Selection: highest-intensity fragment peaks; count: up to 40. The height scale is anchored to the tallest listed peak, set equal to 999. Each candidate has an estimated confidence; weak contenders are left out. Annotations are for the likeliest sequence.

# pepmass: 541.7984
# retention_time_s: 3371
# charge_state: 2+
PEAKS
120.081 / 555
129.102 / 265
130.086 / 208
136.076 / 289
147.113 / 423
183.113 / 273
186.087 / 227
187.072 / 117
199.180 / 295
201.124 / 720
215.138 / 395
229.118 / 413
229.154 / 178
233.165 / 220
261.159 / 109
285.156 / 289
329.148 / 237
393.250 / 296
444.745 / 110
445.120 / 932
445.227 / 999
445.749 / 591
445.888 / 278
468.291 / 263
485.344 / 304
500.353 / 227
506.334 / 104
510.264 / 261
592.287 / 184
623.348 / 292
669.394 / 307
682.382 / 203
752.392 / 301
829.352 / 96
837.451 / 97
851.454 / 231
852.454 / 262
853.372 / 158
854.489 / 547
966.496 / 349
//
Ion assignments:
| m/z | ion |
|---|---|
| 147.113 | y1 |
| 393.250 | y3 |
| 506.334 | y4 |
| 669.394 | y5 |
| 229.118 | b2 |
| 129.102 | y1-H2O |
| 130.086 | y1-NH3 |
| 229.154 | y2-NH3 |
| 837.451 | y7-NH3 |
| 201.124 | a2 |
| 285.156 | internal-VGQ |
| 120.081 | imm(F) |
| 136.076 | imm(Y) |
Top hit: EVGQYIFVK (confidence 99%)
Modifications: none
Chemical formula: C52H79N11O14
Calculated mass: 1081.5808 Da
Precursor mass error: +1.3 ppm
Intensity explained: 33%
Bonds covered: 5 of 8
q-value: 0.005
Source protein: NADPH oxidase 2 (CYBB, P04839)
Protein positions: 320-328
Organism: Homo sapiens
Cleavage: one end was not made by the enzyme

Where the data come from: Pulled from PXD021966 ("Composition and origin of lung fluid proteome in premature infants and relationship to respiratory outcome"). organism=Homo sapiens. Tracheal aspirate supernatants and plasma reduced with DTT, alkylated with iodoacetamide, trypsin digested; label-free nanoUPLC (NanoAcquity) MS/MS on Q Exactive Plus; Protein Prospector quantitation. Sample details: material: tracheal aspirate; clinical group: intubated premature infant with lung injury. Proteolysis was carried out with trypsin. Fragmented by HCD.